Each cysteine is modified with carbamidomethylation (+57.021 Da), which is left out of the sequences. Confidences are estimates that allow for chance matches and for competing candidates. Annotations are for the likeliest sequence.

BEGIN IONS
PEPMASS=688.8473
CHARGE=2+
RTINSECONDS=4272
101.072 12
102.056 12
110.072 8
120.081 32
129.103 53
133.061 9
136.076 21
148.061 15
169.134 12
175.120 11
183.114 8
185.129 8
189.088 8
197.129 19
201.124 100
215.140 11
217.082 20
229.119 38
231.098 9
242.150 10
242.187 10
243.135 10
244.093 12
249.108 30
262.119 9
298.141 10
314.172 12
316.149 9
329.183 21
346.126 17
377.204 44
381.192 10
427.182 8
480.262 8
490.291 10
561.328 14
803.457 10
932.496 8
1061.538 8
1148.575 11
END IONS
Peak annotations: Imm-E = 102.056 | y1 = 148.061 | internal-AL = 185.129 | internal-SE-28 = 189.088 | a2 = 201.124 | internal-EL-28 = 215.140 | internal-SE = 217.082 | b2 = 229.119 | y2-18 = 231.098 | internal-LK = 242.187 | internal-EL = 243.135 | y2 = 249.108 | b3-18 = 298.141 | internal-LEA = 314.172 | b3 = 316.149 | internal-SEE = 346.126 | y3 = 377.204 | b4-18 = 427.182 | y4 = 490.291 | y5 = 561.328 | y7 = 803.457 | y8 = 932.496 | y9 = 1061.538 | y10 = 1148.575
Peptide matches:
  DLSEELEALKTE (confidence 99%)
PTMs: none
Formula: C58H97N13O25
Theoretical neutral mass: 1375.6719 Da
Precursor mass error: +5.9 ppm
Bonds covered: 9 of 11
Protein match: Myosin-10 (MYH10, P35580)
Taxon: Homo sapiens
Observed mass: 1375.680 Da

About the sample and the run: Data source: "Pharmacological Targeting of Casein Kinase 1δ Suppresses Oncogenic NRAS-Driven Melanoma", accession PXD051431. Species sampled: Homo sapiens. Digest: trypsin. The fragmentation method was HCD, and the measurements were made on Q Exactive.